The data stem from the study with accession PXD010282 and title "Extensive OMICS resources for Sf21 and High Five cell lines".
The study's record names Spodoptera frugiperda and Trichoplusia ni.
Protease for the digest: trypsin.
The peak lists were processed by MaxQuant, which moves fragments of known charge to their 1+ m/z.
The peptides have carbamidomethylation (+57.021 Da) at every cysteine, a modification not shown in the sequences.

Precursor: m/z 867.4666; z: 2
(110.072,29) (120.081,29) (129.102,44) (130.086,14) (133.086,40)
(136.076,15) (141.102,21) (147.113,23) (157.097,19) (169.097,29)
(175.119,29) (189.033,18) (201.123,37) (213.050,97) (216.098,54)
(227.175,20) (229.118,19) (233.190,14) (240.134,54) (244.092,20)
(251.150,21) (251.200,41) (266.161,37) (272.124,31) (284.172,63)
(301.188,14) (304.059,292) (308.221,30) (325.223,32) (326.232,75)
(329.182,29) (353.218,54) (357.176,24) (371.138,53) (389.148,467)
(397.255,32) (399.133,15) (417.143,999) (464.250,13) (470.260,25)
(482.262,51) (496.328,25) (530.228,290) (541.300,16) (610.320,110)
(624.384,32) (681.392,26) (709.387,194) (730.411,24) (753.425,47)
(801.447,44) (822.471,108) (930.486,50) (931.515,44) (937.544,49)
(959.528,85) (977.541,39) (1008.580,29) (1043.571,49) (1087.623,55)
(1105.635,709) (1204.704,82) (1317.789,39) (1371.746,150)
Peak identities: y1 147.113, y2 284.172, y3 397.255, y4 496.328, y5 624.384, y6 753.425, y8 937.544, y9 1008.580, y10 1105.635, y11 1204.704, y12 1317.789, b1 189.033, b2 304.059, b3 417.143, b4 530.228, y1-H2O 129.102, y1-NH3 130.086, y2-H2O 266.161, y10-H2O 1087.623, b3-H2O 399.133, a3 389.148, PA-CO internal 141.102, PA internal 169.097, DI-CO internal 201.123, IL internal 227.175, DI internal 229.118, PAA internal 240.134, IH internal 251.150, PAAI internal 353.218, EQV internal 357.176, IEQV internal 470.260, PAAIE internal 482.262, PAAIEQ internal 610.320, Imm-H 110.072
Candidate: (fo)-CDILVPAAIEQVIHK
Match confidence: probable
Monoisotopic mass: 1732.9182 Da
Cleavages seen: 13 of 14